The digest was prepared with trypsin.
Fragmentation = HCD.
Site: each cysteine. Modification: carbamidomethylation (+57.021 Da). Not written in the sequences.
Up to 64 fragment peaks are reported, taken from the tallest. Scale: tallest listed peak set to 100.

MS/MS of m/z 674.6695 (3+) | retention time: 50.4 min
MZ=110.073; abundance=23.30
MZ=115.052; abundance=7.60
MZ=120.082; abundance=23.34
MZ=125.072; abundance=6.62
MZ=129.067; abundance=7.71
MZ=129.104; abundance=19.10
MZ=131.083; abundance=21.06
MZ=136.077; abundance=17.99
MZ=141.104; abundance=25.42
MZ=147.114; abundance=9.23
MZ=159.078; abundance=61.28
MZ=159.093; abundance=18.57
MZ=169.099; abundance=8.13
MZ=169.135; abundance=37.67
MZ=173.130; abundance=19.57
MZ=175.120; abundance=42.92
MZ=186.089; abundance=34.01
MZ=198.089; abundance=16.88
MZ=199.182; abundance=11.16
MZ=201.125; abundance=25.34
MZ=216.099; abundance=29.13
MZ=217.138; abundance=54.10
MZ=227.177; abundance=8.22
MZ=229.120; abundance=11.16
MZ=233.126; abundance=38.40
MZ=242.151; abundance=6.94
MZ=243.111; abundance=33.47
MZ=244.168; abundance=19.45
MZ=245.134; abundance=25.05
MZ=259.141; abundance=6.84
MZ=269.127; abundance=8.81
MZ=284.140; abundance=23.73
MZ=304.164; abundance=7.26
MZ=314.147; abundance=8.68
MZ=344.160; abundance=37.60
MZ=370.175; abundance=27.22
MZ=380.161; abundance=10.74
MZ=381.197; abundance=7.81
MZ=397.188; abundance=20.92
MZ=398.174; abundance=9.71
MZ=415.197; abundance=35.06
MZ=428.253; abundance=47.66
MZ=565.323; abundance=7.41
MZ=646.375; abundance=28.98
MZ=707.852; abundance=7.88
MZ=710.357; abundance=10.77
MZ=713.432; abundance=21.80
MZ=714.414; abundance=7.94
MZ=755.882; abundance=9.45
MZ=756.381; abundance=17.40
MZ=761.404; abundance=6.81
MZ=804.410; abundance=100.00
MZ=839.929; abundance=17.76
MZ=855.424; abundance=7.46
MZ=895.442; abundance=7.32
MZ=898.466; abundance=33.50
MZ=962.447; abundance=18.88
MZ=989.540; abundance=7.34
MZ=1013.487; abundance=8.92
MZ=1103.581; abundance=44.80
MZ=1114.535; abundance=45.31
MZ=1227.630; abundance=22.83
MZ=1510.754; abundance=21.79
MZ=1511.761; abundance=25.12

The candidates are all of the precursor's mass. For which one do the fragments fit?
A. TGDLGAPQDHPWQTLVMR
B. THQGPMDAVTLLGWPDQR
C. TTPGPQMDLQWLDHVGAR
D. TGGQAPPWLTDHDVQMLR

D (TGGQAPPWLTDHDVQMLR).

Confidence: secure
Fragment ions: y13++ 804.41; b2 159.08; int ML-CO 217.14; y9 1114.54; y1 175.12; b4 344.16; b5 415.20; int GQ 186.09; y7 898.47; int GGQ 243.11; b3 216.10; y5 646.38; int AP-CO 141.10; y12 isotope 1511.76; int ML 245.13; int PW 284.14; imm(H) 110.07; y10 1227.63; y12 1510.75; a2 131.08; b5-H2O 397.19; imm(W) 159.09; y14++ 839.93; b3-H2O 198.09; int PPWLTD 710.36; b5-NH3 398.17; y12++ 755.88; y8 1013.49; int GGQA 314.15; int AP 169.10; int PPW 381.20; int GG 115.05; y15-NH3++ 895.44; y6 761.40